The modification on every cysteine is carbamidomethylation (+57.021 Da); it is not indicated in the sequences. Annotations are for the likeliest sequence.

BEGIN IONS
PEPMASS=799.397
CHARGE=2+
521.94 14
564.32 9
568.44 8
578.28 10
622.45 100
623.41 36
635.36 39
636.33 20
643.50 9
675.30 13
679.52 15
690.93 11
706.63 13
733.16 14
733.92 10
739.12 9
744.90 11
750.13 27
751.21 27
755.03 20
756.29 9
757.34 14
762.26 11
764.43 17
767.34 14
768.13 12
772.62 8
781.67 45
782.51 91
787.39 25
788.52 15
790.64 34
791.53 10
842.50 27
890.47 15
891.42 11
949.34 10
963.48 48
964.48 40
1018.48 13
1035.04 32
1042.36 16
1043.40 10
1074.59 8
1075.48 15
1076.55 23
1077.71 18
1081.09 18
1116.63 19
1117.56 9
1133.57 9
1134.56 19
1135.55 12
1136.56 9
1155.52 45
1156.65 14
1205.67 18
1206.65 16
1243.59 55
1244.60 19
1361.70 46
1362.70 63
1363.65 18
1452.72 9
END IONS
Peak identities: 963.48 is y9, 1361.70 is y13, 635.36 is b6, 790.64 is p-H2O++, 750.13 is y14++, 1076.55 is y10, 636.33 is b6 13C, 1077.71 is y10 13C, 1205.67 is y11, 1206.65 is y11 13C, 1074.59 is b11
Interpretation: VHGVELPDGAVDFDK - 0.99
PTMs: none
Elemental formula: C71H108N18O24
Calculated mass: 1596.7784 Da
Explained intensity: 21%
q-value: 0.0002
Protein: Chorismate synthase (KP509_04G005500, A0A8T2UXA4)
Residues: 215-229
Organism: Ceratopteris richardii
Neutral mass: 1596.779 Da
Order taken from the database: G3-V4, P7-V11, D12-K15

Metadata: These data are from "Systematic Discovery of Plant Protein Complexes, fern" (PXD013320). Sample source (organism): Ceratopteris richardii. Native protein complexes of fern (Ceratopteris richardii) frond extract were separated by size exclusion chromatography to profile co-fractionating proteins. Runs are consecutive fractions of a single separation, with no treatment comparison. The sample: run type: fraction series; material: frond extract; extract: native extract, size exclusion chromatography. Proteolysis was carried out with trypsin. Instrument of acquisition: Orbitrap Fusion. Low-resolution MS/MS; allow 0.5 m/z on fragment masses.